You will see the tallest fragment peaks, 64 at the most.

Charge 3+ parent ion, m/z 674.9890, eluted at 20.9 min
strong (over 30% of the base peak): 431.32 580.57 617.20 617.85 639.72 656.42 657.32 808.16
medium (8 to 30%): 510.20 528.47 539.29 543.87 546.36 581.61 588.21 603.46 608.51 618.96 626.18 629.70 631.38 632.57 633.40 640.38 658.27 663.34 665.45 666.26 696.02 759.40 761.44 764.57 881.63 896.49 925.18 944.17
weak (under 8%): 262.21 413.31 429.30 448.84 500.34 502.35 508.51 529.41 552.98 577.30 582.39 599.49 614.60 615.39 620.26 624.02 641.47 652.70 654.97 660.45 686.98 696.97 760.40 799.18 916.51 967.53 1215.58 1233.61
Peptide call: FNFSHGTHQAHQEVLDR, secure, 99%
Modified residues: none
Chemical formula: C88H127N29O27
Calculated mass: 2021.9456 Da
Source protein: Pyruvate kinase (CHLRE_03g144847v5, A0A2K3DV78)
Protein's organism: Chlamydomonas reinhardtii
Observed mass: 2021.945 Da
Stretches of unproven order: G6-Q9, V14-D16
Peak annotations:
502.35	y4
631.38	y5
759.40	y6
896.49	y7
448.84	y7(2+)
967.53	y8
696.02	y12(2+)
764.57	y13(2+)
510.20	y13(3+)
808.16	y14(2+)
881.63	y15(2+)
588.21	y15(3+)
626.18	y16(3+)
262.21	b2
633.40	b5
761.44	b13(2+)
925.18	b16(2+)
1215.58	y10-NH3
686.98	y12-H2O(2+)
615.39	b5-H2O
539.29	y14(3+) or y9-H2O(2+)
617.20	y10(2+) or b16(3+)
760.40	y6 isotope

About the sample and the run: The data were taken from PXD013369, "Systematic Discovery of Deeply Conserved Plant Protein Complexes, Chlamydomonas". Derived from Chlamydomonas reinhardtii. The sample: run type: fraction series; material: whole cells; fraction: 50. Protein cleavage by trypsin. The fragmentation method was CID. The fragment scans are low resolution (about ±0.5 m/z).